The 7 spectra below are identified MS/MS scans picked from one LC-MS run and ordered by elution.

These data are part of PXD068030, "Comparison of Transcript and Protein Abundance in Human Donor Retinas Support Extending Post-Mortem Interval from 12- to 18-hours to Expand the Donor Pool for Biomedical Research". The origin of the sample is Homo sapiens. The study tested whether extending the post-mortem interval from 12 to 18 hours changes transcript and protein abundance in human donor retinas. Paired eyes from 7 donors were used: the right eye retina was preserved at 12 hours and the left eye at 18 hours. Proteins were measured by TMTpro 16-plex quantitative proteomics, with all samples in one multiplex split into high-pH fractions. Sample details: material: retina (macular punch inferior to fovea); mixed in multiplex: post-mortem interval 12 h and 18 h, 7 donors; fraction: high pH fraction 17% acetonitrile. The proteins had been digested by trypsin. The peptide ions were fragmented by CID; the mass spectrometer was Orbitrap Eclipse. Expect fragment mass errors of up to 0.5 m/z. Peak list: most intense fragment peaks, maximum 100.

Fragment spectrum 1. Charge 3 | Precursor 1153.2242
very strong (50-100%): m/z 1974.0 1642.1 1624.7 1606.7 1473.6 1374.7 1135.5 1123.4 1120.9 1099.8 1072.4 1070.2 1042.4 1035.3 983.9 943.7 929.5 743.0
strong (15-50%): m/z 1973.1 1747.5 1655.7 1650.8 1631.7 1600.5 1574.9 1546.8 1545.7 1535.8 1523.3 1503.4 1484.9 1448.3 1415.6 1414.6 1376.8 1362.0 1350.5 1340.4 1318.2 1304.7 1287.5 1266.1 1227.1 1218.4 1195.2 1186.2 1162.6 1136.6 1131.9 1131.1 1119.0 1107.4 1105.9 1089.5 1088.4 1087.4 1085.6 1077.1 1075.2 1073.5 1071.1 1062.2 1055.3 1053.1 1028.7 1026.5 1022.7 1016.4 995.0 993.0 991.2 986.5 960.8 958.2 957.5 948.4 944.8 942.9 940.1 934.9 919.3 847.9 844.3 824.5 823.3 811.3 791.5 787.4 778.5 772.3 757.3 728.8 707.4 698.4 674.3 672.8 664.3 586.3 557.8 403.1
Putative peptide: [TMTpro]-EASAC[Carbamidomethyl]PGHVEAAPETTAVSAETGPEVTDAAAR as its M+1 isotope
Estimated probability: 90%
Other candidates: nothing close
Share of listed intensity explained: 26%
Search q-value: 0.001
Observed mass: 3456.651 Da (M+1 peak)
Identified fragments: 929.5 y9+, 986.5 y10+, 1087.4 y11+, 1287.5 y13+, 1374.7 y14+, 1973.1 y20+, 1022.7 y21++, 557.8 b8++, 707.4 b11++, 1484.9 b12+, 743.0 b12++, 791.5 b13++, 1042.4 b18++, 1085.6 b19++, 1120.9 b20++, 1606.7 b30++, 1642.1 b31++, 586.3 y6-H2O+, 1503.4 y31-H2O++, 1227.1 b22-H2O++, 823.3 b5+ or y17++, 1088.4 y11+ iso1

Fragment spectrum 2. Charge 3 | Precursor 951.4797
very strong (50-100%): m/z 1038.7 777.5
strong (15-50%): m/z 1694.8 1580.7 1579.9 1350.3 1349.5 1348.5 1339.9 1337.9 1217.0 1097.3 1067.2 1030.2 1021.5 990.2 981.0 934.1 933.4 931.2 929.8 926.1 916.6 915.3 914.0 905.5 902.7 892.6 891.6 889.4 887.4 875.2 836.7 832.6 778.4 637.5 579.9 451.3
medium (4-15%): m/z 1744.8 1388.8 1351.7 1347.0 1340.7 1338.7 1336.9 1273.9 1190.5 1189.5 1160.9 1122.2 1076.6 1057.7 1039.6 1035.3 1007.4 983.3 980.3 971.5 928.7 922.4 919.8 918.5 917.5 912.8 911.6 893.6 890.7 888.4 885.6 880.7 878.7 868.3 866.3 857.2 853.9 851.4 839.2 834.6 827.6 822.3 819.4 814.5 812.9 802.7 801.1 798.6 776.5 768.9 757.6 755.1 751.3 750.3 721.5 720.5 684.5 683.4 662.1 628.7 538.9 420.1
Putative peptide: [TMTpro]-DQVTAQEIFQDN[Deamidated]HEDGPTAK[TMTpro]
Estimated probability: 95%
Other candidates: nothing close
Precursor mass error: +1.8 ppm
Share of listed intensity explained: 30%
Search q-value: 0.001
Observed mass: 2851.417 Da
Identified fragments: 451.3 y1+, 720.5 y4+, 777.5 y5+, 892.6 y6+, 1021.5 y7+, 637.5 y9++, 1388.8 y10+, 832.6 y12++, 1076.6 b7+, 1336.9 b9+, 1579.9 b11+, 1694.8 b12+, 916.6 b13++, 981.0 b14++, 1038.7 b15++, 1067.2 b16++, 839.2 b12-H2O++, 778.4 y5+ iso1, 893.6 y6+ iso1, 1580.7 b11+ iso1

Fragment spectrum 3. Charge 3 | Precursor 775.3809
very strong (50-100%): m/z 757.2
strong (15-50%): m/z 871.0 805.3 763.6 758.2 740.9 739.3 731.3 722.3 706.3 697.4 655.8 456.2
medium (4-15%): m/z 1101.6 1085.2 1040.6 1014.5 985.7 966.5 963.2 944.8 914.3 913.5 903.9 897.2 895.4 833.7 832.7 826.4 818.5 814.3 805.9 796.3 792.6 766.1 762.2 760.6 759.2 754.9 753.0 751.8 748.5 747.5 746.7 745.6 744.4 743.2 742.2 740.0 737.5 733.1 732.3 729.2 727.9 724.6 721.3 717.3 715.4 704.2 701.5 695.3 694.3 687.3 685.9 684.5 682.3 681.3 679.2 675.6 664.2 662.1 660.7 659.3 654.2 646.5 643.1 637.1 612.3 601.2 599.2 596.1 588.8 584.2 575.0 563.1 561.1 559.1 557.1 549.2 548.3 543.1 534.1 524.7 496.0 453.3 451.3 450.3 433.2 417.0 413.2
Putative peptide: [TMTpro]-TEETATEMLTSELQTQAH
Estimated probability: 90%
Other candidates: nothing close
Precursor mass error: +1.5 ppm
Share of listed intensity explained: 18%
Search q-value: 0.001
Observed mass: 2323.121 Da
Identified fragments: 456.2 y4+, 584.2 y5+, 697.4 y6+, 826.4 y7+, 913.5 y8+, 1014.5 y9+, 655.8 b9++, 706.3 b10++, 871.0 b13++, 985.7 b15++, 740.9 b11-H2O++, 914.3 y8+ iso1

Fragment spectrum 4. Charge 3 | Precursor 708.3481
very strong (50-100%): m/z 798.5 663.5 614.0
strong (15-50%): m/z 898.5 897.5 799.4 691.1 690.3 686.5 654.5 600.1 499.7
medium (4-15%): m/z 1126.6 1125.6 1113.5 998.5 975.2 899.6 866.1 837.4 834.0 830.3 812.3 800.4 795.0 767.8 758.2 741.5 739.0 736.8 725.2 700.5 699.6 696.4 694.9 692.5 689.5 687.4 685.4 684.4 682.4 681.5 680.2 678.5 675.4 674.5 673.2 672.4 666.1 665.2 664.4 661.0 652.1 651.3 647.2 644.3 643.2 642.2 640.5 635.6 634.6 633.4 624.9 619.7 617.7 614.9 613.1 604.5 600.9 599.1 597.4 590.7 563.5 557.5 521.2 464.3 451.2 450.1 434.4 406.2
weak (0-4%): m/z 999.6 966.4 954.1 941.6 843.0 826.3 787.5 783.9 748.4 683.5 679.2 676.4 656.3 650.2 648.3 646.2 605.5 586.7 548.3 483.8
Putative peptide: [TMTpro]-ESYQDAN[Deamidated]LVFEEFAR
Estimated probability: 99%
Other candidates: nothing close
Precursor mass error: +2.1 ppm
Share of listed intensity explained: 48%
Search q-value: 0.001
Observed mass: 2122.022 Da
Identified fragments: 651.3 y5+, 798.5 y6+, 897.5 y7+, 1125.6 y9+, 563.5 y9++, 434.4 b1+, 521.2 b2+, 684.4 b3+, 464.3 b5++, 998.5 b6+, 499.7 b6++, 1113.5 b7+, 557.5 b7++, 614.0 b8++, 663.5 b9++, 975.2 b14++, 633.4 y5-H2O+, 654.5 b9-H2O++, 406.2 a1+, 685.4 b3+ iso1, 799.4 y6+ iso1, 898.5 y7+ iso1, 999.6 b6+ iso1, 1126.6 y9+ iso1

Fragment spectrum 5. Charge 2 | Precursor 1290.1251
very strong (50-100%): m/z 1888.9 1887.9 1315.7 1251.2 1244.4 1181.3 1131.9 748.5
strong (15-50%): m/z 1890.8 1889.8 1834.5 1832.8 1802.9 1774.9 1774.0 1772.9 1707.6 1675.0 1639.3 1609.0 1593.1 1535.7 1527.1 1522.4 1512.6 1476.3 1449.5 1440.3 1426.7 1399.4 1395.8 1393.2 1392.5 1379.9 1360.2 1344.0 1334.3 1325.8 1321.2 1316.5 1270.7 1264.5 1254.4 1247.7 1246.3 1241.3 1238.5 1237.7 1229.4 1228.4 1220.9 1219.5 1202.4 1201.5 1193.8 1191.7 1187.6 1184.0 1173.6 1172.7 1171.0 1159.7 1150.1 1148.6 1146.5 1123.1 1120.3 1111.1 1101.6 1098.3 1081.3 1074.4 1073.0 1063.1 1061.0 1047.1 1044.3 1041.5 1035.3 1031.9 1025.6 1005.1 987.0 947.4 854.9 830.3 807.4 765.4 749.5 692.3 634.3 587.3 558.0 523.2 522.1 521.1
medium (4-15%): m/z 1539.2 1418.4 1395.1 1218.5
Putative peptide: [TMTpro]-TDLNPDNLQGGDDLDPNYVLS
Estimated probability: 99%
Other candidates: nothing close
Precursor mass error: -0.1 ppm
Share of listed intensity explained: 25%
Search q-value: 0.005
Observed mass: 2578.236 Da
Identified fragments: 692.3 y6+, 807.4 y7+, 1035.3 y9+, 1264.5 y12+, 1392.5 y13+, 521.1 b2+, 634.3 b3+, 748.5 b4+, 1074.4 b7+, 1187.6 b8+, 1315.7 b9+, 1772.9 b14+, 1887.9 b15+, 1159.7 a8+, 749.5 b4+ iso1, 1316.5 b9+ iso1, 1774.0 b14+ iso1, 1888.9 b15+ iso1

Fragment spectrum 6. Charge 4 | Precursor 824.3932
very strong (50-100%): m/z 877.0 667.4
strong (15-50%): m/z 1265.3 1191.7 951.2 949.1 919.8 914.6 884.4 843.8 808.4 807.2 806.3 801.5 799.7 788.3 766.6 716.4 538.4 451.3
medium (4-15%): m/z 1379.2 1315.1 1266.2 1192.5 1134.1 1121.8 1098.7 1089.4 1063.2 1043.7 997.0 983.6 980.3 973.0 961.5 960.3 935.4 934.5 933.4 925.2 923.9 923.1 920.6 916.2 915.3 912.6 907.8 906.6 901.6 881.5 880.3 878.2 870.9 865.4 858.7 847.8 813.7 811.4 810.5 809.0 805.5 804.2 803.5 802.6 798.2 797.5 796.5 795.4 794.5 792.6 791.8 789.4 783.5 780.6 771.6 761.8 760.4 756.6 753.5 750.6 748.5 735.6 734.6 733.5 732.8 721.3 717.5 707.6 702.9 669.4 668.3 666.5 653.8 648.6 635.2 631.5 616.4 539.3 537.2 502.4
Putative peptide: SHC[Carbamidomethyl]IAEVENDEM[Oxidation]PADLPSLAADFVESK[TMTpro]
Estimated probability: 85%
Other candidates: nothing close
Precursor mass error: +1.3 ppm
Share of listed intensity explained: 28%
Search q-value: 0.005
Observed mass: 3293.544 Da
Identified fragments: 451.3 y1+, 538.4 y2+, 667.4 y3+, 766.6 y4+, 734.6 y11++, 884.4 y14++, 716.4 b12++, 914.6 b16++, 1063.2 b19++, 1098.7 b20++, 1134.1 b21++, 1191.7 b22++, 1265.3 b23++, 1379.2 b25++, 748.5 y4-H2O+, 539.3 y2+ iso1, 668.3 y3+ iso1

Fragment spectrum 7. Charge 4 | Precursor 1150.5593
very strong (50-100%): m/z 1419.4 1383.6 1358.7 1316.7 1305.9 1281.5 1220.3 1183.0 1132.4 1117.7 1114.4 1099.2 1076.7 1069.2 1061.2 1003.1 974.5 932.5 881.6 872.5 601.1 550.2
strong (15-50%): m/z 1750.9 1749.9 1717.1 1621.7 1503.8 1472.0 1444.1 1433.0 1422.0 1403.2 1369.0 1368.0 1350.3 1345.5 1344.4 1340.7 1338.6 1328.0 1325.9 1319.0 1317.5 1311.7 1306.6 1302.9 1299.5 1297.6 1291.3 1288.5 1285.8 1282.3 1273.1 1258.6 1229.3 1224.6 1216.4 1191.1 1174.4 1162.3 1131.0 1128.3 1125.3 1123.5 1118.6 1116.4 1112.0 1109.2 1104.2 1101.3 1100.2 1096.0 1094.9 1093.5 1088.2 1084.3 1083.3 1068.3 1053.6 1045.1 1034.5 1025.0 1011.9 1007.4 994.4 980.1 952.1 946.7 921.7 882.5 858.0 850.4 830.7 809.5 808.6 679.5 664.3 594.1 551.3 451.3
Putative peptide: [TMTpro]-ETEGEGQQEEEAQLEEIEETGGEGLQEEGVQLEEVK[TMTpro] as its M+2 isotope
Estimated probability: 90%
Other candidates: nothing close
Share of listed intensity explained: 18%
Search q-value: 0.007
Observed mass: 4598.208 Da (M+2 peak)
Identified fragments: 451.3 y1+, 550.2 y2+, 679.5 y3+, 808.6 y4+, 921.7 y5+, 1183.0 y19++, 1368.0 y22++, 664.3 b3+, 850.4 b5+, 1621.7 b12+, 1749.9 b13+, 1325.9 b21++, 1503.8 b25++, 1316.7 b21-H2O++ or y9-H2O+, 551.3 y2+ iso1, 809.5 y4+ iso1, 1750.9 b13+ iso1